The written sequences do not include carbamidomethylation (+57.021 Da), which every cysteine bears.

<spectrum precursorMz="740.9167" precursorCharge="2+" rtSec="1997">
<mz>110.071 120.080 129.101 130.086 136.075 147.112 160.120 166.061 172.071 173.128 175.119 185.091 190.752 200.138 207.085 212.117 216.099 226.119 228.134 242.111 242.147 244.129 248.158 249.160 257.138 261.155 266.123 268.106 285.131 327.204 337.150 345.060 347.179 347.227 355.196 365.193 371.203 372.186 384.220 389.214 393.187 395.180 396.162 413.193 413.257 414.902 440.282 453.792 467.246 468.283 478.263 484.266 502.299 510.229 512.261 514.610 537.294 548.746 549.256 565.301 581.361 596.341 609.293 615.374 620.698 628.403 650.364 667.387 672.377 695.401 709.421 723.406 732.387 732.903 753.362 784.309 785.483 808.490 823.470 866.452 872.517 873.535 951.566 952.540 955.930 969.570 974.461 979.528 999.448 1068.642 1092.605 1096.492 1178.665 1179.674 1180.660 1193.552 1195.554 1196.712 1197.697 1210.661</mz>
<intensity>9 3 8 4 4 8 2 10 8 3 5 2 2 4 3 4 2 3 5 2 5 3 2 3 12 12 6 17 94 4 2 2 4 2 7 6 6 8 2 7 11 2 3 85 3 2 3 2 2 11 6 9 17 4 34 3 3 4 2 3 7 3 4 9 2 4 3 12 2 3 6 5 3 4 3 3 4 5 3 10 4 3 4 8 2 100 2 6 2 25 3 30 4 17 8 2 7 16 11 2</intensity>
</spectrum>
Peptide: FHQVPSGIILQNK
Estimated probability: 0.99
Mods: none
Elemental formula: C68H109N19O18
Monoisotopic mass: 1479.8198 Da
Error: -0.6 ppm
Share of listed intensity explained: 70%
Order taken from the database: none
Fragment annotation:
| m/z | ion |
|---|---|
| 110.071 | Imm-H |
| 120.080 | Imm-F |
| 129.101 | y1-H2O |
| 130.086 | y1-NH3 |
| 147.112 | y1 |
| 185.091 | internal PS |
| 200.138 | internal QV-CO |
| 228.134 | internal QV |
| 242.111 | internal PSG |
| 242.147 | internal LQ |
| 244.129 | y2-NH3 |
| 257.138 | a2 |
| 261.155 | y2 |
| 266.123 | internal HQ |
| 285.131 | b2 |
| 355.196 | internal PSGI |
| 365.193 | internal HQV |
| 371.203 | y3-H2O |
| 372.186 | y3-NH3 |
| 389.214 | y3 |
| 395.180 | b3-H2O |
| 396.162 | b3-NH3 |
| 413.193 | b3 |
| 468.283 | internal PSGII |
| 484.266 | a4 |
| 502.299 | y4 |
| 512.261 | b4 |
| 581.361 | internal PSGIIL |
| 615.374 | y5 |
| 667.387 | y12²⁺ |
| 753.362 | b7 |
| 785.483 | y7 |
| 866.452 | b8 |
| 872.517 | y8 |
| 951.566 | y9-H2O |
| 952.540 | y9-NH3 |
| 969.570 | y9 |
| 979.528 | b9 |
| 1068.642 | y10 |
| 1092.605 | b10 |
| 1179.674 | y11-NH3 |
| 1196.712 | y11 |

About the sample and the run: Conditions of this sample: run type: standard. How were the ions fragmented? By HCD. Origin: chemical peptide synthesis.